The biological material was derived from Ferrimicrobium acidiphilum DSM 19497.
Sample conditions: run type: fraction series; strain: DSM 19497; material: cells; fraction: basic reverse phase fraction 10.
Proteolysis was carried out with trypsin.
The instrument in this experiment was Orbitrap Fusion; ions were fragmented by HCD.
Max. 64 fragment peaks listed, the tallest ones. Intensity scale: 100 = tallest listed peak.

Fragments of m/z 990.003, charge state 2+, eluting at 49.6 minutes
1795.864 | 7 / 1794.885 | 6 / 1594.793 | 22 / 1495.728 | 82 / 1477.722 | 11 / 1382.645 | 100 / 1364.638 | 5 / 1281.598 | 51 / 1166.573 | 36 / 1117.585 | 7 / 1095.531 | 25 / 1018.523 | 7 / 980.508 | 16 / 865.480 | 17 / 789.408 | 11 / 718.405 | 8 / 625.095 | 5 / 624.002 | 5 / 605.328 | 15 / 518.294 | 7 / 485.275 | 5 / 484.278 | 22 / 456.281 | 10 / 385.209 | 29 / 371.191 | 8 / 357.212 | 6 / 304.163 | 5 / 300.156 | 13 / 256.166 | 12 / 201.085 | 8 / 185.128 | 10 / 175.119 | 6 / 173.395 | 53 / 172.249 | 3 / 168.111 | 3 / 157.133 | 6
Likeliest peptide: AIAEVLTDADDFISTLER
Est. probability: 99%
Molecular formula: C86H139N21O32
Calculated mass: 1977.9895 Da
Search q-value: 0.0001
Taxon: Ferrimicrobium acidiphilum
Order not fixed by the main ion series: A1-I2, T15-L16
Peak labels: a2 (157.133); y1 (175.119); b2 (185.128); AE internal (201.085); b3 (256.166); AEV internal (300.156); y2 (304.163); a4 (357.212); b4 (385.209); a5 (456.281); b5 (484.278); y4 (518.294); y5 (605.328); y6 (718.405); y7 (865.480); y8 (980.508); y9 (1095.531); y10 (1166.573); y11 (1281.598); y12-H2O (1364.638); y12 (1382.645); y13-H2O (1477.722); y13 (1495.728); y14 (1594.793); y16 (1794.885)